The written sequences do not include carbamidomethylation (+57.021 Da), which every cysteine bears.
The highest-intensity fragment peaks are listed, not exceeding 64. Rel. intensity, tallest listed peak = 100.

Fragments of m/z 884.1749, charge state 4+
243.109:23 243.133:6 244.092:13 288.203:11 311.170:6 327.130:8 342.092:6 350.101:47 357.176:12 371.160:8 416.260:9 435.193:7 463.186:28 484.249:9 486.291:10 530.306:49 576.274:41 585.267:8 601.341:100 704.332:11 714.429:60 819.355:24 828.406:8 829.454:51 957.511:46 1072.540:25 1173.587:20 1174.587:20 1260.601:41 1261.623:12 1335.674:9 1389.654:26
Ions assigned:
288.203 → y2 +IR
416.260 → y3 +Q
530.306 → y4 +N
601.341 → y5 +A
714.429 → y6 +I
829.454 → y7 +D
957.511 → y8 +Q
1072.540 → y9 +D
1173.587 → y10 +T
1260.601 → y11 +S
1389.654 → y12 +E
350.101 → b3 +M(ox)SD
463.186 → b4 +L
576.274 → b5 +L
704.332 → b6 +Q
819.355 → b7 +D
435.193 → a4
243.109 → internal NQ
243.133 → internal LE
244.092 → internal QD
357.176 → internal LQD
484.249 → internal NQQL
1174.587 → y10 isotope
What it could be: {"M(ox)SDLLQDVNQQLDQTANTLESTDQDIANQIR": "99%"}
PTMs: oxidation on M1
Molecular formula: C143H237N43O59S
Calculated mass: 3532.6587 Da
Precursor mass error: +3.3 ppm
Cleavages seen: 16 of 30
Precursor neutral mass: 3532.670 Da

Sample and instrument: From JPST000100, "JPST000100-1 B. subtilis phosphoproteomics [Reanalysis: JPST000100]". The sample material stems from Bacillus subtilis. Protease for the digest: trypsin. MS used: TripleTOF 5600.